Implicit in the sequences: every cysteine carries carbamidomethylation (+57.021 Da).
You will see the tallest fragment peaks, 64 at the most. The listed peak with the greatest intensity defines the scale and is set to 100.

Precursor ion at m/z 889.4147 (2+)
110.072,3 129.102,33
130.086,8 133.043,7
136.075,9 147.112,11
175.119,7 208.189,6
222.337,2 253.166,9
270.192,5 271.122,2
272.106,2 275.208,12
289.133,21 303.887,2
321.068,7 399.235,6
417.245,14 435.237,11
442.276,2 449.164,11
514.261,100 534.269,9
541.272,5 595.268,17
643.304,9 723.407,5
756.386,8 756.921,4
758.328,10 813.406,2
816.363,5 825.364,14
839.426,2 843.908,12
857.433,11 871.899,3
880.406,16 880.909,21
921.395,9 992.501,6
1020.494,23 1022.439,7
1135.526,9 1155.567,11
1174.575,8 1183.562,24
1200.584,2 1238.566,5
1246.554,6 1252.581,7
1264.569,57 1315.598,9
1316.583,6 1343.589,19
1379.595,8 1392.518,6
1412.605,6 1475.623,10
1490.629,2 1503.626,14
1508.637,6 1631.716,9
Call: LREN[+0.9840]ELTYYCCKK (near certain)
Modifications: deamidation on N4 | Molecular formula: C76H120N20O25S2 | Share of listed intensity explained: 81% | Bonds covered: 11 of 12 | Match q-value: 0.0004 | From protein: CD59 glycoprotein (CD59, P13987) | Organism: Homo sapiens | Precursor neutral mass: 1776.815 Da
Fragment assignments: [(129.102, "y1-H2O"), (130.086, "y1-NH3"), (133.043, "imm(C(cam))"), (136.075, "imm(Y)"), (147.112, "y1"), (253.166, "b2-NH3"), (270.192, "b2"), (275.208, "y2"), (289.133, "int CK"), (321.068, "int CC"), (399.235, "b3"), (435.237, "y3"), (449.164, "int CCK"), (514.261, "b4"), (595.268, "y4"), (643.304, "b5"), (756.386, "b6"), (758.328, "y5"), (816.363, "b12++"), (839.426, "b7-H2O"), (857.433, "b7"), (880.406, "precursor-H2O++"), (880.909, "precursor-NH3++"), (921.395, "y6"), (992.501, "a8"), (1020.494, "b8"), (1022.439, "y7"), (1135.526, "y8"), (1155.567, "a9"), (1183.562, "b9"), (1246.554, "y9-H2O"), (1264.569, "y9"), (1315.598, "a10"), (1343.589, "b10"), (1379.595, "y10"), (1475.623, "a11"), (1490.629, "y11-H2O"), (1503.626, "b11"), (1508.637, "y11"), (1631.716, "b12")]

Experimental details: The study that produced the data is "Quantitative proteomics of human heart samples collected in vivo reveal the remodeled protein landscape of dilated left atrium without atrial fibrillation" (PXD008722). The origin of the sample is Homo sapiens. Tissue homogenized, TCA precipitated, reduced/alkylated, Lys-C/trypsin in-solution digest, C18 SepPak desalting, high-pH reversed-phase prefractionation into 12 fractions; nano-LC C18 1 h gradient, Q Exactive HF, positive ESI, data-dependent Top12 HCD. Experimental condition: material: right atrium biopsy; clinical group: mitral valve regurgitation; fraction: 4. Protease used: trypsin. Fragmentation mode: HCD.